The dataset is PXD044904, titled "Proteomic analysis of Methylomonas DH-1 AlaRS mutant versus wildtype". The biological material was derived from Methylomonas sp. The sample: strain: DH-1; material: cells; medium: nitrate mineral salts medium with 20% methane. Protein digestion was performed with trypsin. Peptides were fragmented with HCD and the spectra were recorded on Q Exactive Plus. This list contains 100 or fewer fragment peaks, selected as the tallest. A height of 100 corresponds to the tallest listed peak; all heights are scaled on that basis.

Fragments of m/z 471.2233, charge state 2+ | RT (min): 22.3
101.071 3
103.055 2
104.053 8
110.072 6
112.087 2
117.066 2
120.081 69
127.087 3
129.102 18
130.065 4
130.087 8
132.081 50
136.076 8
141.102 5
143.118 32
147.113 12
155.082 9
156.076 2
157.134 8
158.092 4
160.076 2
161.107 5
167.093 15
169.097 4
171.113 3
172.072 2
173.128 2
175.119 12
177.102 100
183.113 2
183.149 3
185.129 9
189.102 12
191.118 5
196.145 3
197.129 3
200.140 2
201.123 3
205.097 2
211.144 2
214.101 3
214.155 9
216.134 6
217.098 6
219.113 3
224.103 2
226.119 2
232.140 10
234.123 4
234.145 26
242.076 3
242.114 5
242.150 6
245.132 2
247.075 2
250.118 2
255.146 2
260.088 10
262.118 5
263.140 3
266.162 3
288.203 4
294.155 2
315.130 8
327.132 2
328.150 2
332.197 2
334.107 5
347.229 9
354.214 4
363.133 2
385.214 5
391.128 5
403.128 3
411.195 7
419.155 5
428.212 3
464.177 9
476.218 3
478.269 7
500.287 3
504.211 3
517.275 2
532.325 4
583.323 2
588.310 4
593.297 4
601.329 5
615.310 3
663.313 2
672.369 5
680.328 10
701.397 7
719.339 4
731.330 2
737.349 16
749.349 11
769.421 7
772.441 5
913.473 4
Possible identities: {"[+57.0215]-FGSDMLSK": "90%"}
Modified residues: carbamidomethylation on the N-terminus; Calculated mass: 940.4324 Da; Matched intensity: 47%; Bonds covered: 7 of 7; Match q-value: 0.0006; Stretches of unproven order: none
Fragment matches: 104.053 immonium M; 120.081 immonium F; 129.102 y1-H2O; 130.087 y1-NH3; 147.113 y1; 173.128 internal-LS-CO; 177.102 a1; 183.113 internal-LS-H2O; 201.123 internal-LS; 205.097 b1; 216.134 y2-H2O; 234.123 a2; 234.145 y2; 242.076 internal-GSD-H2O; 245.132 internal-ML; 247.075 internal-DM; 260.088 internal-GSD; 262.118 b2; 334.107 internal-SDM; 347.229 y3; 391.128 internal-GSDM; 464.177 b4; 478.269 y4; 593.297 y5; 680.328 y6; 719.339 y7-H2O; 737.349 y7